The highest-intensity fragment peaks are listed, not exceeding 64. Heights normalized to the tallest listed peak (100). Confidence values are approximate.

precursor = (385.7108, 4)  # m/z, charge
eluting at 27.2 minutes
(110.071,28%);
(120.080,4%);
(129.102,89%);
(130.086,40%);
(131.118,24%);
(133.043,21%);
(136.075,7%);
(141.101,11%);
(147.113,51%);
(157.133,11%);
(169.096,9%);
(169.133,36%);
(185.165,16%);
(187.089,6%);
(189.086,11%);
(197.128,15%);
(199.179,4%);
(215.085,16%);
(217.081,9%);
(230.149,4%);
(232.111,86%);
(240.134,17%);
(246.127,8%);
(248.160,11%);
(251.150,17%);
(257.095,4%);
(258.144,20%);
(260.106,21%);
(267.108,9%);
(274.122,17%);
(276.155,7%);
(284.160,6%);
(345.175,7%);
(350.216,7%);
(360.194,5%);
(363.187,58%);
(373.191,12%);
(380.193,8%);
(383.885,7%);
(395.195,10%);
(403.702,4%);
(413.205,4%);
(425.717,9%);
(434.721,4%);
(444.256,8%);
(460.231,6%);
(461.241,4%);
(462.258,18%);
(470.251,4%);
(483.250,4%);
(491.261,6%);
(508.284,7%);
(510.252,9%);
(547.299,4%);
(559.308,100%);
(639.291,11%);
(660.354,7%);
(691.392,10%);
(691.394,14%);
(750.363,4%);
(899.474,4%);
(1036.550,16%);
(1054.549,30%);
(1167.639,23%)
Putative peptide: LC(cam)VLHEKTPVSEK
Assignment confidence: confident, 99%
Elemental formula: C67H114N18O21S | Error: +0.9 ppm | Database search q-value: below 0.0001 | Protein's organism: Bos taurus | Stretches of unproven order: L1-C2, H5-K7
Annotation: 147.113 (y1+), 276.155 (y2+), 363.187 (y3+), 462.258 (y4+), 559.308 (y5+), 660.354 (y6+), 1054.549 (y9+), 1167.639 (y10+), 274.122 (b2+), 373.191 (b3+), 491.261 (b8++), 360.194 (b9+++), 129.102 (y1-H2O+), 130.086 (y1-NH3+), 258.144 (y2-H2O+), 345.175 (y3-H2O+), 899.474 (y8-H2O+), 1036.550 (y9-H2O+), 246.127 (a2+), 169.133 (int PV-CO), 189.086 (int SE-CO), 197.128 (int PV), 217.081 (int SE), 230.149 (int KT), 232.111 (int C(cam)V-CO), 251.150 (int LH), 260.106 (int C(cam)V), 267.108 (int HE), 284.160 (int PVS), 350.216 (int VLH), 380.193 (int LHE), 413.205 (int PVSE), 508.284 (int LHEK), 510.252 (int C(cam)VLH), 110.071 (immonium H), 133.043 (immonium C(cam))

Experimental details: Derived from Homo sapiens. The study asks which proteins glioblastoma cells secrete under hypoxia in a PERK-dependent way. Conditioned serum-free media from LN308 cells were collected after 72 h under hypoxia or normoxia, with or without the PERK inhibitor GSK2606414, and analysed by label-free shotgun proteomics. Conditions of this sample: strain: LN308 glioblastoma cell line; material: conditioned medium (secretome); medium: serum-free DMEM; extract: ethanol-precipitated proteins, tryptic digest. Digestion protease: trypsin. Analysis was carried out on Q Exactive.